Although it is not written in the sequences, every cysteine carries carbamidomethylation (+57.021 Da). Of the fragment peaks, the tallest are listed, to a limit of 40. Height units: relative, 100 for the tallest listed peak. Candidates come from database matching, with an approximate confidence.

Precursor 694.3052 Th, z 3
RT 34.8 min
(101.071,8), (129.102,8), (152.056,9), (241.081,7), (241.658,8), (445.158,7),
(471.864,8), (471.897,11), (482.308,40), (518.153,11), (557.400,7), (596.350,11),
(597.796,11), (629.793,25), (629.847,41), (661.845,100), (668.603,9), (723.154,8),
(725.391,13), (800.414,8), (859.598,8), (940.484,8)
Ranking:
1. EGEEPGPDSENSQENPPLR	90%
PTMs: none | Calculated mass: 2079.8981 Da | From protein: MAP kinase-activating death domain protein (Madd, Q80U28) | Protein positions: 680-698 | Precursor neutral mass: 2079.894 Da
Peak assignments: 482.308 (y(4)) | 241.658 (y(4)++) | 596.350 (y(5)) | 725.391 (y(6)) | 940.484 (y(8)) | 445.158 (b(4)) | 101.071 (Q immonium)

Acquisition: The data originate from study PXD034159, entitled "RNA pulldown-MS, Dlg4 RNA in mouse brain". Sample species: Mus musculus. Experimental condition: material: brain lysate; extract: RNA pulldown eluate (biotin elution). The digesting enzyme was trypsin. MS/MS acquired on Q Exactive HF.